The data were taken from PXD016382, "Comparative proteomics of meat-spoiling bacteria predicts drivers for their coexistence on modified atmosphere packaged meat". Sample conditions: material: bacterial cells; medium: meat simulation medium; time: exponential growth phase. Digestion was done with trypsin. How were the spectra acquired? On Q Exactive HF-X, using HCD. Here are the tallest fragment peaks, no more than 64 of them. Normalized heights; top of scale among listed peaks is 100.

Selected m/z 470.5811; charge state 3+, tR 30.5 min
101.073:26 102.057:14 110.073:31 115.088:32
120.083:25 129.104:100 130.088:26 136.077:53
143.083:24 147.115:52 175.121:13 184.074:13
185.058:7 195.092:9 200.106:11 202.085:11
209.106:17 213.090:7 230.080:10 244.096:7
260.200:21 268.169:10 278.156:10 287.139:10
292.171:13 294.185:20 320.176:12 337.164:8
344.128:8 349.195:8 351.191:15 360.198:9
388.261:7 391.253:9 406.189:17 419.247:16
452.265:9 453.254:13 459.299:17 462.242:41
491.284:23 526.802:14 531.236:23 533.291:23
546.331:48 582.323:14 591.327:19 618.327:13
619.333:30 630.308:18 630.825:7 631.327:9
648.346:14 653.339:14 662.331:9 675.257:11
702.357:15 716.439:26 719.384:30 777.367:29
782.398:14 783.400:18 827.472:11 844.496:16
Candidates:
1) NDQAHQGLSAQLK | 99%
PTMs: none
Formula: C58H96N20O21
Error: +11.0 ppm
Intensity explained: 40%
Backbone bonds with an ion: 11 of 12
Observed mass: 1408.721 Da
Peaks accounted for: imm(Q) 101.073, imm(H) 110.073, y1-H2O 129.104, y1-NH3 130.088, y1 147.115, a2 202.085, b2 230.080, y2 260.200, int(SAQ) 287.139, int(QAH) 337.164, y3 388.261, y4 459.299, y9²⁺ 491.284, y10²⁺ 526.802, y5 546.331, y11-NH3²⁺ 582.323, y12²⁺ 648.346, y7 716.439, y8-NH3 827.472, y8 844.496